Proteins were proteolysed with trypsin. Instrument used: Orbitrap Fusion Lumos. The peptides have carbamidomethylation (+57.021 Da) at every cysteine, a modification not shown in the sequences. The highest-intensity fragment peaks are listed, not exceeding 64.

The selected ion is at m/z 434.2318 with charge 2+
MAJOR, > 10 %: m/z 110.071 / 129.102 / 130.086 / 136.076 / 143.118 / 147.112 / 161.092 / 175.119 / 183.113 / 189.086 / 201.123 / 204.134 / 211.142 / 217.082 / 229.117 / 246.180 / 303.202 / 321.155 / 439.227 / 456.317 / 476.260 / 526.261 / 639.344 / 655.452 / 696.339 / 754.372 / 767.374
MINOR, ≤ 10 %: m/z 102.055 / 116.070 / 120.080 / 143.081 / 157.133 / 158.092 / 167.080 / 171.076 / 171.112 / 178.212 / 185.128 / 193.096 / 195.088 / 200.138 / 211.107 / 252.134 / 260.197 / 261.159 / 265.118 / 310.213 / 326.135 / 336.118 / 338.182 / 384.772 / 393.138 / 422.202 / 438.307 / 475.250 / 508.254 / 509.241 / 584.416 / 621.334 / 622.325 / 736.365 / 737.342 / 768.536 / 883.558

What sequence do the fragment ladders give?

The precursor's neutral mass is 866.449 Da, given m/z 434.2318 and charge 2+.

y series, C-terminal residue first, counted from water plus a proton (19.018):
y1 175.119: +156.101 = R
y2 338.182: +163.063 = Y
y3 439.227: +101.045 = T
y4 526.261: +87.034 = S
y5 639.344: +113.083 = L/I
y6 754.372: +115.028 = D
The last y ion falls 113.08 short of MH+, which corresponds to L/I

IDLSTYR is the matched peptide, and its calculated mass is 866.450 Da. Caveat: nothing in these steps tells L from I.

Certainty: 0.99
Marked peaks:
- immonium Y, 136.076
- y1-NH3, 158.092
- int(ST-CO), 161.092
- int(ST-H2O), 171.076
- y1, 175.119
- int(ST), 189.086
- a2, 201.123
- b2-H2O, 211.107
- b2, 229.117
- int(TY), 265.118
- y2-NH3, 321.155
- y2, 338.182
- y3-NH3, 422.202
- y3, 439.227
- y4-H2O, 508.254
- y4, 526.261
- y5-H2O, 621.334
- y5, 639.344
- y6-H2O, 736.365
- y6-NH3, 737.342
- y6, 754.372